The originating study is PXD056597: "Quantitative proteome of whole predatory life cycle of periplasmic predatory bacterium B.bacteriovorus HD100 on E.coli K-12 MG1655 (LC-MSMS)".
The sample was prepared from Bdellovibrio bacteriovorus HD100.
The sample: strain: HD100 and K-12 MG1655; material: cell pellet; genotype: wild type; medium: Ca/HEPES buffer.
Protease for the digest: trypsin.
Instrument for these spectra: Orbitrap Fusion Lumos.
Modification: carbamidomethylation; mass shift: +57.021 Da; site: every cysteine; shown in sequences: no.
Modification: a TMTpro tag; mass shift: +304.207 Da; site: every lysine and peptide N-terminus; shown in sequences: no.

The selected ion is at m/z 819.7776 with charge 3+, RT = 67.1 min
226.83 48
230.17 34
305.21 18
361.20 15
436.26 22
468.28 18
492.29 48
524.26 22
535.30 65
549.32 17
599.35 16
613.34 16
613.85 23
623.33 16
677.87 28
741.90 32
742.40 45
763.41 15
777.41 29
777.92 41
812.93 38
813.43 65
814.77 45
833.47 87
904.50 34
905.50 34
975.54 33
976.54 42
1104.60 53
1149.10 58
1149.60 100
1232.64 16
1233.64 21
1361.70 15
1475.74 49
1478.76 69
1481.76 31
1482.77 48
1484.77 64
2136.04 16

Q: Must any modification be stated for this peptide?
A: Modifications to report: none.

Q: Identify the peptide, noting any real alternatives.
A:
* MKDNQEQAAPIVYWR (near certain)

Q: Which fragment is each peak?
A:
* 361.20 = y2 +WR
* 524.26 = y3 +Y
* 623.33 = y4 +V
* 833.47 = y6 +PI
* 904.50 = y7 +A
* 975.54 = y8 +A
* 1232.64 = y10 +EQ
* 436.26 = b1 +M
* 492.29 = b3(2+) +KD
* 549.32 = b4(2+) +N
* 613.34 = b5(2+) +Q
* 677.87 = b6(2+) +E
* 741.90 = b7(2+) +Q
* 777.41 = b8(2+) +A
* 812.93 = b9(2+) +A
* 305.21 = tag ion
* 613.85 = b5(2+) iso1
* 742.40 = b7(2+) iso1
* 777.92 = b8(2+) iso1
* 813.43 = b9(2+) iso1
* 905.50 = y7 iso1
* 1233.64 = y10 iso1

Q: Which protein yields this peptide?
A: Ribosomal RNA small subunit methyltransferase G 3 (rsmG3, Q6MGL7), residues 1 to 15.

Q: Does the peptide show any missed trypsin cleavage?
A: The count is 1, after K2.